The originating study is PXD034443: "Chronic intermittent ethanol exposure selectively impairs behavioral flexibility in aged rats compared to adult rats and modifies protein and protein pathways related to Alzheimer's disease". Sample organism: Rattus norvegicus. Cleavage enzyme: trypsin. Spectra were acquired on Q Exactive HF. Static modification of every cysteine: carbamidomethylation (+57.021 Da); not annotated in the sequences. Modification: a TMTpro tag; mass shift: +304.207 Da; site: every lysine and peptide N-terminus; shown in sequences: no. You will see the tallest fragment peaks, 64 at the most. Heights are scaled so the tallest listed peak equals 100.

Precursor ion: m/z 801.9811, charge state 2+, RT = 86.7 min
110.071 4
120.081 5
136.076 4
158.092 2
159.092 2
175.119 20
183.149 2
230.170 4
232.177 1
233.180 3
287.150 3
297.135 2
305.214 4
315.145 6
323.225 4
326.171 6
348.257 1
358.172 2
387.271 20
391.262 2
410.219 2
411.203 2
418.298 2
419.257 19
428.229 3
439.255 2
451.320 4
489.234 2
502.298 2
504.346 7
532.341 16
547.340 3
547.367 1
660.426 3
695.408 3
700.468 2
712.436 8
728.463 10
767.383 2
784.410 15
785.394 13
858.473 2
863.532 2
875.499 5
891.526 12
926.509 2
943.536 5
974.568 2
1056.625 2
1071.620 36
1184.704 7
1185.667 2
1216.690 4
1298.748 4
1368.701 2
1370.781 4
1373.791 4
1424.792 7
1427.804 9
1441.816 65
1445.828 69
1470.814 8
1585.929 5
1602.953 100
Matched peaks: y1 +R at 175.119, y3 +IV at 387.271, y4 +D at 502.298, y6 +PL at 712.436, y7 +Y at 875.499, y8 +V at 974.568, y9 +P at 1071.620, y10 +L at 1184.704, b1 +N at 419.257, b2 +L at 532.341, b4 +PV at 728.463, b5 +Y at 891.526, b8 +PLD at 1216.690, y1-NH3 at 158.092, y6-NH3 at 695.408, y7-NH3 at 858.473, a1 at 391.262, a2 at 504.346, a4 at 700.468, a5 at 863.532, parent at 1602.953, PLD internal at 326.171, PLDI internal at 439.255, YPLD internal at 489.234, immonium Y at 136.076, intact tag at 305.214
Best hit: NLPVYPLDIVR
Match probability: 0.99
Mods: only the fixed ones
Molecular formula: C69[13C]7H124N16[15N]2O19
Theoretical neutral mass: 1601.9466 Da
Precursor mass error: +0.7 ppm
Explained intensity: 52%
Bond coverage: 8 of 10
Observed mass: 1601.948 Da
Stretches of unproven order: P6-L7, I9-V10